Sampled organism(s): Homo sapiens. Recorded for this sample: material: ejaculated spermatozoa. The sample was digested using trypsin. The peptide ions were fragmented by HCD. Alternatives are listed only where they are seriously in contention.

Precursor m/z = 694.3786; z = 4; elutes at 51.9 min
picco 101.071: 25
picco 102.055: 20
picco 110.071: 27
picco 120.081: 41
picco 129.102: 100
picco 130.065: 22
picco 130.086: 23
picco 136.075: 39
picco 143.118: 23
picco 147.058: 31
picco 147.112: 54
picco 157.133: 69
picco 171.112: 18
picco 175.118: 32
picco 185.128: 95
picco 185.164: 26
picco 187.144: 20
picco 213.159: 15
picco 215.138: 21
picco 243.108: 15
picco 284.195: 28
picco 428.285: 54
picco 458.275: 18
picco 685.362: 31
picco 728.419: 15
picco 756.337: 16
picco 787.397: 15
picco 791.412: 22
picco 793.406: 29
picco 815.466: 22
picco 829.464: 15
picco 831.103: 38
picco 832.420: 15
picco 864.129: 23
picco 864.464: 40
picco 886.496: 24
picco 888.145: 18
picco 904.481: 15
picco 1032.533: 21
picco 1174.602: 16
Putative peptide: LAVLEDEKSGKDGIKQYANTSVPAIK, probability 0.60; alternatively another sequence or form, probability 0.40
Precursor neutral mass: 2773.485 Da
Interpreted peaks:
  101.071 imm(Q)
  102.055 imm(E)
  129.102 y1-H2O
  130.086 y1-NH3
  136.075 imm(Y)
  143.118 internal AV-CO
  147.112 y1
  157.133 a2
  171.112 internal AV
  185.128 b2
  185.164 internal VL-CO
  213.159 internal VL
  284.195 b3
  428.285 y4
  793.406 y22^3
  831.103 y23^3
  864.129 y24^3
  864.464 y24^3 M+1
  1174.602 y11-NH3